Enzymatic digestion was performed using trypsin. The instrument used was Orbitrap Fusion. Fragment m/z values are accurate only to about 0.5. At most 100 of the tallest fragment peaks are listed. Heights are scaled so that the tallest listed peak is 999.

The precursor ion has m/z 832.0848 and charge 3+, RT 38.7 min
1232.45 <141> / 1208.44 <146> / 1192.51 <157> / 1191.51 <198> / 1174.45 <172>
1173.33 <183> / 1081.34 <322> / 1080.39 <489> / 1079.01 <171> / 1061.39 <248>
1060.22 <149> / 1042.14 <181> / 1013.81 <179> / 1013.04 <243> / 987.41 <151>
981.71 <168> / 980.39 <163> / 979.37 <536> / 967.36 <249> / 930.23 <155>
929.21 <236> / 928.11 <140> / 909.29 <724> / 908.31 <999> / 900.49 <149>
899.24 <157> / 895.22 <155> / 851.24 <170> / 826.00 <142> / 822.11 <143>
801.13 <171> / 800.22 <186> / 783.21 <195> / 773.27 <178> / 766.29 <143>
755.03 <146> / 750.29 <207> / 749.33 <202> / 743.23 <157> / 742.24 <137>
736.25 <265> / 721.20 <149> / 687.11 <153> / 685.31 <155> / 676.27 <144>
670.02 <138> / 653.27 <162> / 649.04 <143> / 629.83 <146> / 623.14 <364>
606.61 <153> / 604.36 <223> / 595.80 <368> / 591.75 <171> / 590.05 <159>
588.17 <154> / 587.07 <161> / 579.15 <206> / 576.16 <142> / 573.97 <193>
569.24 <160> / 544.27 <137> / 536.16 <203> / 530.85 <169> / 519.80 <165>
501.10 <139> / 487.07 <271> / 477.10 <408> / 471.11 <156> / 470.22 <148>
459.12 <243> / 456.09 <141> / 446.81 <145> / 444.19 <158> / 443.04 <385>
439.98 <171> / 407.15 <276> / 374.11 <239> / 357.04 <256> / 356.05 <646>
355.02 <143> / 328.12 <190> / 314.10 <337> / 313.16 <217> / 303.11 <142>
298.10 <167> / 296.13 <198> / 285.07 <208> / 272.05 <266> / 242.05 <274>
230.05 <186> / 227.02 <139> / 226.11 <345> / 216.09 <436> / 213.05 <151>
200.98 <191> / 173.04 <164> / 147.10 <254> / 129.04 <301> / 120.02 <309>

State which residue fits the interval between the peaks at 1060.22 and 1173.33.
The spacing comes out at 113.11. That corresponds to leucine or isoleucine (L/I), residue mass 113.08.

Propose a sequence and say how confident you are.
SQSALGPC[Carbamidomethyl]QMLLQTAGDISEFIK 99%

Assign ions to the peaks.
y_1	147.10
y_3	407.15
y_4	536.16
y_5	623.14
y_6	736.25
y_7	851.24
y_8	908.31
y_9	979.37
y_10	1080.39
y_11	1208.44
y_19++	1061.39
b_2	216.09
b_4	374.11
b_5	487.07
b_9	929.21
b_10	1060.22
b_11	1173.33
y_1-H2O	129.04
y_2-H2O	242.05
y_11-H2O++	595.80
b_4-H2O	356.05
a_5	459.12
b_8-H2O or y_14++	783.21
Imm-F	120.02
y_8 isotope	909.29
b_9 isotope	930.23
y_9 isotope	980.39
y_10 isotope	1081.34